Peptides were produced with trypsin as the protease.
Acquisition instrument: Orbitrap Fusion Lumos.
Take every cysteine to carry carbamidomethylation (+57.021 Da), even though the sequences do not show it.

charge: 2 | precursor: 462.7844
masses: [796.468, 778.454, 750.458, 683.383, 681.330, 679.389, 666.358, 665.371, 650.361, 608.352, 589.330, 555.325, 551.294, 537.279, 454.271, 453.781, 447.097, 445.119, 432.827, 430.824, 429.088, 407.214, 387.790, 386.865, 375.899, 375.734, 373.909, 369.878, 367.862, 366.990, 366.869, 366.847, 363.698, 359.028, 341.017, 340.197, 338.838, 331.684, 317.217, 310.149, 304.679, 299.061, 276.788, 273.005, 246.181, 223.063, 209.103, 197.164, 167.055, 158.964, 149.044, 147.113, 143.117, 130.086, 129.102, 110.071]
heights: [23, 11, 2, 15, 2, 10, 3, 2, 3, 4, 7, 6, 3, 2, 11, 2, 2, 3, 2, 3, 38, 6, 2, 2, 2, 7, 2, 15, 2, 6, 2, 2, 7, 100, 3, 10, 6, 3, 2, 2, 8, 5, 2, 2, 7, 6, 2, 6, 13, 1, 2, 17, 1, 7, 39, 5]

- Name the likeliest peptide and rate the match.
  1. KLQTHAVK	0.99

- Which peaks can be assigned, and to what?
  y1-H2O+ at 129.102, y7+ at 796.468, y1+ at 147.113, y6+ at 683.383, b7+ at 778.454, b6++ at 340.197, b6+ at 679.389, b5++ at 304.679, y2+ at 246.181, y1-NH3+ at 130.086, y5+ at 555.325, immonium H at 110.071, b5+ at 608.352, b6-NH3++ at 331.684, y6-NH3+ at 666.358, y6-H2O+ at 665.371, precursor-H2O++ at 453.781, y3+ at 317.217, a7+ at 750.458, int(THA) at 310.149

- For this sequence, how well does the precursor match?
  Calculated m/z: 462.7849; error: -1.1 ppm.